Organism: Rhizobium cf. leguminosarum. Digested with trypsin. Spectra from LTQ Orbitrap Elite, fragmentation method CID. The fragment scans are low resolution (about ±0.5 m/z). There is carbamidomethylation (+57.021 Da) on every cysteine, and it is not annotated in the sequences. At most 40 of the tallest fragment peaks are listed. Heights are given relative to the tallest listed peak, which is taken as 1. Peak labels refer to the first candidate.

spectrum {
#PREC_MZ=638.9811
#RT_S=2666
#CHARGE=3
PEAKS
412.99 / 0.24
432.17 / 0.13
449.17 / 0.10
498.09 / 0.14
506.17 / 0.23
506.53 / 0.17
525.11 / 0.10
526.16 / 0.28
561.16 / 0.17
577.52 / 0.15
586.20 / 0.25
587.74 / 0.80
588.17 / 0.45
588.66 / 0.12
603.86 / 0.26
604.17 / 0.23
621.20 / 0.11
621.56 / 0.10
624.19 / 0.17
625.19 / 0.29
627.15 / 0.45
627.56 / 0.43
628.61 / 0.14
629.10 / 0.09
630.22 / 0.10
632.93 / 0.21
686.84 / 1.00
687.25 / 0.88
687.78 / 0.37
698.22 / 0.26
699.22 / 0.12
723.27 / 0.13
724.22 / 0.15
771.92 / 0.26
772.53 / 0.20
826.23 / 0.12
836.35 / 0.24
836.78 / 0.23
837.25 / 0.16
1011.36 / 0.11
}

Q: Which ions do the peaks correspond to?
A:
m/z 686.84: y12^2
m/z 587.74: y10^2
m/z 625.19: b6-NH3
m/z 526.16: b5-NH3
m/z 771.92: y14^2
m/z 698.22: y6
m/z 836.35: y15^2
m/z 506.17: y9^2
m/z 561.16: y5
m/z 432.17: y4
m/z 699.22: y6 M+1
m/z 826.23: y7
m/z 1011.36: y9
m/z 449.17: y8^2

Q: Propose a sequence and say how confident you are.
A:
1) QDEGLVVYNAQHESLGR, firm, 99%

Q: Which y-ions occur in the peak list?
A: y4, y5, y6, y7, y8, y9, y10, y12, y14 and y15.

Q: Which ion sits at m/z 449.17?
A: m/z 449.17: y8^2, the last 8 residues (AQHESLGR), charge 2+.

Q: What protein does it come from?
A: Iron ABC transporter substrate-binding protein (BA011_18935, A0A1B1CD27, Rhizobium leguminosarum), residues 31 to 47 (not unique: other genes encoding it, 18).

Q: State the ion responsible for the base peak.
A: The ion observed at m/z 686.84 is y12^2. It represents the last 12 residues (VVYNAQHESLGR), charge 2+.